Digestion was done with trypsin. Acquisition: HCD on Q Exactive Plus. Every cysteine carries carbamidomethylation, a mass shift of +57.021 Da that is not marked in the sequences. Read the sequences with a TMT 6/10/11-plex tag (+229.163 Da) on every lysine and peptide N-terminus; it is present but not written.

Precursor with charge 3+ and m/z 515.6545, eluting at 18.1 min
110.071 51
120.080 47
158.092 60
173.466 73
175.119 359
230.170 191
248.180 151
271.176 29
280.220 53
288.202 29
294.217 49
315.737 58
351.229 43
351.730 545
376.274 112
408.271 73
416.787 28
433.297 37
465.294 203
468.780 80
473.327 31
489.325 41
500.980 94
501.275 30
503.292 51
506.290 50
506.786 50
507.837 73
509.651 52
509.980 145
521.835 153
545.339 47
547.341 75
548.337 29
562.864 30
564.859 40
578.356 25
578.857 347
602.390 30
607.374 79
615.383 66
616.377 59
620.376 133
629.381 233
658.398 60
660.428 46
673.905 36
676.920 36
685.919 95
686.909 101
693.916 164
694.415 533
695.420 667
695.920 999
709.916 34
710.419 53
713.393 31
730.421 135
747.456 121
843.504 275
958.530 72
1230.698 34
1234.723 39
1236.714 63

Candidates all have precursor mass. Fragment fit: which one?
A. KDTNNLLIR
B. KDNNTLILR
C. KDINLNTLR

Option C. Looking at matched b and y ions, we get 8 for A, 8 for B and 15 for C.

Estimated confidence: almost certain, 99%
Explained peaks: y1 +R (175.119) | y2 +L (288.202) | y4 +NT (503.292) | y5 +L (616.377) | y6 +N (730.421) | y7 +I (843.504) | y8 +D (958.530) | b1^2 +K (294.217) | b2^2 +D (351.730) | b3^2 +I (408.271) | b4^2 +N (465.294) | b5^2 +L (521.835) | b6^2 +N (578.857) | b7^2 +T (629.381) | b8^2 +L (685.919) | y1-17 (158.092) | y2-17 (271.176) | y6-17 (713.393) | b7-18^2 (620.376) | b8-18^2 (676.920) | p-18^3 (509.651) | p-17^3 (509.980) | whole tag (230.170)